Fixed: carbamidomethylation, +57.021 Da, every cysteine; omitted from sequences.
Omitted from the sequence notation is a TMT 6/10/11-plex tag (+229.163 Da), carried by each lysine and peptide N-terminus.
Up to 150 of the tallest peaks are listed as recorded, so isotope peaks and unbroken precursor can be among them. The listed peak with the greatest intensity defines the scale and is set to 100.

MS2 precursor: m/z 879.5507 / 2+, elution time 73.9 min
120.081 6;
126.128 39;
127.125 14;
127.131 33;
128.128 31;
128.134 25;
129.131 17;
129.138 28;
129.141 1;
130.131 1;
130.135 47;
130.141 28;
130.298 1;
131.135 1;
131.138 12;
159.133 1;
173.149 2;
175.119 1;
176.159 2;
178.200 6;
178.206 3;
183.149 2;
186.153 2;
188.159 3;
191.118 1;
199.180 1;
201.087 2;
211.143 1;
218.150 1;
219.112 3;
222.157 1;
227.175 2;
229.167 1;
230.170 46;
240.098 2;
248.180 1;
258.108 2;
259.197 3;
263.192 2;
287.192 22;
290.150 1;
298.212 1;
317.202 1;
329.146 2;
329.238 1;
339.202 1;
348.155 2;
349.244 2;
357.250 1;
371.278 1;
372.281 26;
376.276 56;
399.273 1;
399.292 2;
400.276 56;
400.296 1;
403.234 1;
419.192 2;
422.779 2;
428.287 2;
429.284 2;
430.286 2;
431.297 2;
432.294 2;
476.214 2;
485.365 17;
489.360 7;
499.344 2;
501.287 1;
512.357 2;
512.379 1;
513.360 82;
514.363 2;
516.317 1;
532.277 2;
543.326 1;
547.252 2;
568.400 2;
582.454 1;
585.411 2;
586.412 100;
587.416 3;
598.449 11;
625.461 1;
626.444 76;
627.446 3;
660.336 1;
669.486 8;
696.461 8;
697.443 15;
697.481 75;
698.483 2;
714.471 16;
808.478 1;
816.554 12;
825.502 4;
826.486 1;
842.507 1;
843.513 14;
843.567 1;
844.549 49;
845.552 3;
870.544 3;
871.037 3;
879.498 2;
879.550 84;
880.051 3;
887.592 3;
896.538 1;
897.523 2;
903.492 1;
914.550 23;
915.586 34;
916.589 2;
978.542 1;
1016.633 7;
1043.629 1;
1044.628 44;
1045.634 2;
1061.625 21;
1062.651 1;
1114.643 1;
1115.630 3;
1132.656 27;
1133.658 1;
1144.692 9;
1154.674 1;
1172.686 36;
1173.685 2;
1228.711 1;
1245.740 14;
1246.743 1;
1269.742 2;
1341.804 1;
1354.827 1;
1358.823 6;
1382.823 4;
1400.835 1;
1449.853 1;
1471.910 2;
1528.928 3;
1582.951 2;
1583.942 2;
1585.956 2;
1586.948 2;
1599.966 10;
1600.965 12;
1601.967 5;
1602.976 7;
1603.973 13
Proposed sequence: GLLLAFAEQPIK
P(correct): 99%
Modified residues: only the fixed ones
Elemental formula: C78[13C]8H142N16[15N]2O20
Error: +0.7 ppm
Matched intensity: 91%
Backbone bonds with an ion: 11 of 11
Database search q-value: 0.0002
Organism: Mus musculus
Observed mass: 1757.087 Da
Order taken from the database: none
Ions assigned: 586.412 y3, 879.550 prec 2+, 513.360 b3, 626.444 b4, 697.481 b5, 376.276 y1, 400.276 b2, 844.549 b6, 130.135 reporter, 230.170 whole tag, 1044.628 b8, 126.128 reporter, 1172.686 b9, 915.586 b7, 127.131 reporter, 128.128 reporter, 130.141 reporter, 129.138 reporter, 1132.656 y8, 372.281 a2, 128.134 reporter, 914.550 y6, 287.192 b1, 1061.625 y7, 485.365 a3, 129.131 reporter, 714.471 y4, 697.443 y4-NH3, 843.513 y5, 1245.740 y9, 127.125 reporter, 816.554 a6, 131.138 reporter, 598.449 a4, 1144.692 a9, 696.461 y4-H2O, 669.486 a5, 489.360 y2, 1016.633 a8, 1358.823 y10, 120.081 imm. F, 1382.823 b11, 825.502 y5-H2O, 845.552 b6 isotope, 259.197 a1, 887.592 a7, 880.051 prec 2+ isotope, 627.446 b4 isotope, 219.112 int AF, 1115.630 y8-NH3, 587.416 y3 isotope, 870.544 prec-H2O 2+, 1173.685 b9 isotope, 897.523 y6-NH3, 916.589 b7 isotope, 201.087 int AE, 1045.634 b8 isotope, 698.483 b5 isotope, 514.363 b3 isotope, 227.175 int LL, 419.192 int AFAE, 183.149 int PI-CO, 329.146 int AEQ, 258.108 int EQ, 348.155 int FAE, 476.214 int FAEQ, 568.400 y3-H2O, 1471.910 y11, 240.098 int EQ-H2O, 1269.742 b10, 298.212 int LLA, 896.538 y6-H2O, 403.234 int LAFA, 290.150 int AFA, 1154.674 b9-H2O, 191.118 int AF-CO, 1114.643 y8-H2O, 826.486 y5-NH3, 1133.658 y8 isotope, 1228.711 y9-NH3, 1246.743 y9 isotope, 1354.827 a11, 1341.804 y10-NH3, 130.131 reporter, 199.180 int LL-CO, 129.141 reporter, 339.202 int QPI, 211.143 int PI, 131.135 reporter

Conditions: Sample: Mus musculus. Sample details: run type: fraction series; material: liver; genotype: Hlcs floxed; time: 24 h fasted; tmt mix: eGFP-injected control and iCre-injected Hlcs liver knockout; fraction: 24. The protease here was trypsin. Run on Orbitrap Fusion Lumos, fragmented with HCD.